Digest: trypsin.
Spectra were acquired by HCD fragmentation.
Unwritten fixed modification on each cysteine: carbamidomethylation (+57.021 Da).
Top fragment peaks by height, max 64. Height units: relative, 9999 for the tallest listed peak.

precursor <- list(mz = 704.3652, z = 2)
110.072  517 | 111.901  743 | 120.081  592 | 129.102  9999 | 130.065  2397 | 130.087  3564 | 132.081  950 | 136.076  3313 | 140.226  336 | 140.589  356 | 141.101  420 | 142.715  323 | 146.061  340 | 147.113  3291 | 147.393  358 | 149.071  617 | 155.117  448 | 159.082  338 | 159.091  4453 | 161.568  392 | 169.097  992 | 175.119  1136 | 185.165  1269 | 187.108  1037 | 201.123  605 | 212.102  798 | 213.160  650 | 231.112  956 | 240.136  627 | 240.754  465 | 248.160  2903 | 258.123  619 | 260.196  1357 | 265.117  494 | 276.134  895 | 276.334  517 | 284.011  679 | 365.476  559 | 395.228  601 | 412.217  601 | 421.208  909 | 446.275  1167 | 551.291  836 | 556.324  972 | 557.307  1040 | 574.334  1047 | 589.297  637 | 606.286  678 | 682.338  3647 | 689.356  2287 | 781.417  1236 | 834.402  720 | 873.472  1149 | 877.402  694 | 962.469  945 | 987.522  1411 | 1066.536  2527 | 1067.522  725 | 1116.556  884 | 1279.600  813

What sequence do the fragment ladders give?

Precursor (2+) at m/z 704.3652: neutral mass 1406.716 Da.

y series | from C-terminus | start H2O + H+ (19.018):
y1 147.113: +128.095 = K
y2 260.196: +113.083 = L/I
y3 446.275: +186.079 = W
y4 574.334: +128.059 = Q
y5 689.356: +115.022 = D
y7 873.472: +184.116 = maybe A + L/I; order not shown
y8 987.522: +114.050 = N
y9 1116.556: +129.034 = E
Beyond the last y ion, up to the whole peptide (MH+): 291.17 = maybe K + Y; order not shown

b ladder as read from the N-terminus, with a proton (1.007) as the base:
b? 421.208: +420.201 = an open gap
b? 606.286: +185.078 = maybe A + N, or G + Q; order not shown
b? 834.402: +228.116 = maybe D + L/I, or E + V; order not shown
b? 962.469: +128.067 = Q
MH+ less water exceeds the last b ion by 427.24, corresponding to an open gap

The complement of y 873.472 lies 71.03 from b 606.286: A
The complement of y 689.356 lies 113.09 from b 606.286: L/I

The steps fix [291.17]ENALDQWLK, where a mass stands for residues that they leave open. Leu and Ile weigh the same, so both are written L.

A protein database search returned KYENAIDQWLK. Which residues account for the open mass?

The gap of 291.17 is KY, calculated 291.158.
The peptide's calculated mass is 1406.719 Da.

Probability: 0.99
Peak identities: 129.102 -> y1-H2O, 130.087 -> y1-NH3, 136.076 -> immonium Y, 147.113 -> y1, 159.091 -> immonium W, 260.196 -> y2, 421.208 -> b3, 446.275 -> y3, 556.324 -> y4-H2O, 557.307 -> y4-NH3, 574.334 -> y4, 606.286 -> b5, 689.356 -> y5, 834.402 -> b7, 873.472 -> y7, 962.469 -> b8, 987.522 -> y8, 1116.556 -> y9